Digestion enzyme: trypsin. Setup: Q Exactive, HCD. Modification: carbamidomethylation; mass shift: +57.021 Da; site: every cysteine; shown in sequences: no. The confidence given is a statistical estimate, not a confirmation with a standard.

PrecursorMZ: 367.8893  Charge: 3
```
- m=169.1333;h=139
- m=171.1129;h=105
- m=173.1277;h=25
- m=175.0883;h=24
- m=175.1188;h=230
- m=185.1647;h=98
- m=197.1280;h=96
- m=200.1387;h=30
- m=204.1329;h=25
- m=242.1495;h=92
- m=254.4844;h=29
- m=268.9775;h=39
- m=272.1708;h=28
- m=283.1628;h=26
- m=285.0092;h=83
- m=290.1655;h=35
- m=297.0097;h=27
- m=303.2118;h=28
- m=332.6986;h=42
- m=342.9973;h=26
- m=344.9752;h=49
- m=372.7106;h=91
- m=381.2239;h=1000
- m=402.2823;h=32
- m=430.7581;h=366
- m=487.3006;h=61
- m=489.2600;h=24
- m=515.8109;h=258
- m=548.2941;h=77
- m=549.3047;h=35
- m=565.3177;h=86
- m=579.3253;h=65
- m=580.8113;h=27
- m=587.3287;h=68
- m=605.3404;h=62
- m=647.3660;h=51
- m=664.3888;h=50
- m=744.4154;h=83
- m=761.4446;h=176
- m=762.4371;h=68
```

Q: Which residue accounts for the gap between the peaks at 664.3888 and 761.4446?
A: The gap equals 97.0558 and corresponds to proline (P), which has a residue mass of 97.0528.

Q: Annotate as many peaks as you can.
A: [(175.12, "y1 +R"), (565.32, "y4 +AYR"), (283.16, "y4^2+"), (664.39, "y5 +V"), (332.70, "y5^2+"), (761.44, "y6 +P"), (381.22, "y6^2+"), (430.76, "y7^2+ +V"), (487.30, "y8^2+ +I"), (515.81, "y9^2+ +G"), (242.15, "b3 +AGI"), (548.29, "y4-NH3"), (647.37, "y5-NH3"), (744.42, "y6-NH3"), (372.71, "y6-NH3^2+"), (169.13, "int. VP-CO"), (171.11, "int. GI"), (197.13, "int. VP"), (587.33, "int. PVAYR")]

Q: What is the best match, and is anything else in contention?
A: AGIVPVAYRR
Probability correct: 0.95

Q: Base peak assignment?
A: m/z 381.2239 represents y6^2+, namely the last 6 residues (PVAYRR), charge 2+.